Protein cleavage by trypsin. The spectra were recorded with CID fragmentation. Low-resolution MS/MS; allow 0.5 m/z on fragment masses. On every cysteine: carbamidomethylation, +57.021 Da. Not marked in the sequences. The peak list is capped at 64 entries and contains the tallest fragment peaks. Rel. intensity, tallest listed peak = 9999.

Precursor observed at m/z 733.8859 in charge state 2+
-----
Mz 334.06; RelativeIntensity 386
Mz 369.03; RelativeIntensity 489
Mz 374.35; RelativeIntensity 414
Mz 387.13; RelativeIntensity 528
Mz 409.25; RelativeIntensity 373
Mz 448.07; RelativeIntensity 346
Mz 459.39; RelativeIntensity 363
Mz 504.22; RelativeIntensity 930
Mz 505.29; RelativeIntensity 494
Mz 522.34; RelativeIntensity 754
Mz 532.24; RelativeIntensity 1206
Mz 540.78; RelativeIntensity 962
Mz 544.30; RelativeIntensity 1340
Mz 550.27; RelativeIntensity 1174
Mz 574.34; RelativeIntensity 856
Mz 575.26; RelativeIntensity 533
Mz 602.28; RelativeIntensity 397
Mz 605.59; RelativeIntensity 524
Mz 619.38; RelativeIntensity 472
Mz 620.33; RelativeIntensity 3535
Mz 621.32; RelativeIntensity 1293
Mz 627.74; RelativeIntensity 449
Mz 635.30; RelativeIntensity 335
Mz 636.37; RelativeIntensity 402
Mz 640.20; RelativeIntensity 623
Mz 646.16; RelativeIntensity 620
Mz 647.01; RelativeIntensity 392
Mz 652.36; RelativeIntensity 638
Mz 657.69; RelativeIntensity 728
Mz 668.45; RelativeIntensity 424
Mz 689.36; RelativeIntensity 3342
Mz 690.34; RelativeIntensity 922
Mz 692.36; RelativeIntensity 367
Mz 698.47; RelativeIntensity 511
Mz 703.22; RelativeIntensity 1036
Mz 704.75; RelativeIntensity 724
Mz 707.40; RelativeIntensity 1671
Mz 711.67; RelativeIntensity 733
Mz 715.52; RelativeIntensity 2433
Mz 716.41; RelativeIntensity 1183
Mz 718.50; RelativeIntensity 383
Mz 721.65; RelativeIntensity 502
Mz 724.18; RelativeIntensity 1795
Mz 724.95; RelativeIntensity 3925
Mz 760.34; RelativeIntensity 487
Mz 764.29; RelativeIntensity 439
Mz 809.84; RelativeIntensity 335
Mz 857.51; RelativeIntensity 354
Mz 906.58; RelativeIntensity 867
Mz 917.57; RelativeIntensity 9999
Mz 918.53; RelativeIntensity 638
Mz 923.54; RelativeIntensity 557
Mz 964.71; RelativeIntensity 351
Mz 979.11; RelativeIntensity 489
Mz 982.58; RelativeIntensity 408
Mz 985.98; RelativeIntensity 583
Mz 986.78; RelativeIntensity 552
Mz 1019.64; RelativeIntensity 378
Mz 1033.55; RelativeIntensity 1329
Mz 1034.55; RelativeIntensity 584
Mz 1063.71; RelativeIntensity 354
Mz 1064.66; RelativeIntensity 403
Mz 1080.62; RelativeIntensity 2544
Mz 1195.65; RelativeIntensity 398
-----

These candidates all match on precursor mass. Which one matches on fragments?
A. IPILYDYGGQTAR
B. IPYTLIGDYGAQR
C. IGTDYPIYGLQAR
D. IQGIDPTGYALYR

C, IGTDYPIYGLQAR. Compare the matched b and y ions: 2 for A, 1 for B, 13 for C and 2 for D.

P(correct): 99%
Fragment matches: 374.35 (y3); 387.13 (b4); 459.39 (y8^2); 522.34 (a5); 532.24 (b5-18); 540.78 (y9^2); 544.30 (y5); 550.27 (b5); 707.40 (y6); 724.95 (p-18^2); 760.34 (b7); 917.57 (y8); 918.53 (y8 13C); 923.54 (b8); 1080.62 (y9); 1195.65 (y10)